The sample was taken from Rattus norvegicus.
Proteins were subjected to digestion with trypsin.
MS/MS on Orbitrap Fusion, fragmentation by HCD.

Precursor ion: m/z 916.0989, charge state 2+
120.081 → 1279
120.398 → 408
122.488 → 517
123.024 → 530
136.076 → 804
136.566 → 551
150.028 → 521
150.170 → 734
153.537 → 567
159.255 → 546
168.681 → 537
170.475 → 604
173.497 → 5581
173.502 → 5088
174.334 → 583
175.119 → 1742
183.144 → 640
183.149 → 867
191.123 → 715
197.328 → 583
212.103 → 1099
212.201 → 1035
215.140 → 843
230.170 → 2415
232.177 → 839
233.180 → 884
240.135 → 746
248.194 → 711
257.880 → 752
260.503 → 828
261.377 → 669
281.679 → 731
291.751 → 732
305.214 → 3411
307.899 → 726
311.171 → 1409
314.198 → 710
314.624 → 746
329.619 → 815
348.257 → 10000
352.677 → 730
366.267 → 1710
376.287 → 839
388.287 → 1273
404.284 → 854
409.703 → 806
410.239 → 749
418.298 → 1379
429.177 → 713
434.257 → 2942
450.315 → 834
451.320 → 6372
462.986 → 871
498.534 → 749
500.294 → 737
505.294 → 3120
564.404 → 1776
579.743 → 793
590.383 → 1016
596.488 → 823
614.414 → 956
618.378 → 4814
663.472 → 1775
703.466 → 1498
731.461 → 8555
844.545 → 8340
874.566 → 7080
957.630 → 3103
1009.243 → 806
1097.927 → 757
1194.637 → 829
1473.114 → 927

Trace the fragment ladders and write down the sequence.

The 2+ precursor at m/z 916.0989 corresponds to a neutral mass of 1830.183 Da.

y ladder (C-terminus first), start = water + proton (19.018):
y1 451.320: +432.302 = K(+304.21)
y2 564.404: +113.084 = L/I
y3 663.472: +99.068 = V
y5 874.566: +211.094 = possibly N + P
Subtracting the last y ion from MH+: 956.62 = a gap that this step does not resolve

b series, reading in from the N-terminus, initial value a proton (1.007):
b1 434.257: +433.250 = E with the terminal +304.21
b2 505.294: +71.037 = A
b3 618.378: +113.084 = L/I
b4 731.461: +113.083 = L/I
b5 844.545: +113.084 = L/I
b6 957.630: +113.085 = L/I

The steps fix (tmtpro)-EALLLL<211.094>VLK(tmtpro), where a mass stands for residues that they leave open. Mass does not tell L from I, so L stands for either.

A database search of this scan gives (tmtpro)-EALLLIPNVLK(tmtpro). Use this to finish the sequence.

PN weighs 211.096, for the gap of 211.094.
Calculated mass 1830.184 Da; observed 1830.183 Da.

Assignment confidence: 0.99
Labelled peaks:
| m/z | ion |
|---|---|
| 212.103 | int(PN) |
| 305.214 | cleaved tag |
| 311.171 | int(PNV) |
| 434.257 | b1 |
| 451.320 | y1 |
| 505.294 | b2 |
| 564.404 | y2 |
| 590.383 | a3 |
| 618.378 | b3 |
| 663.472 | y3 |
| 703.466 | a4 |
| 731.461 | b4 |
| 844.545 | b5 |
| 874.566 | y5 |
| 957.630 | b6 |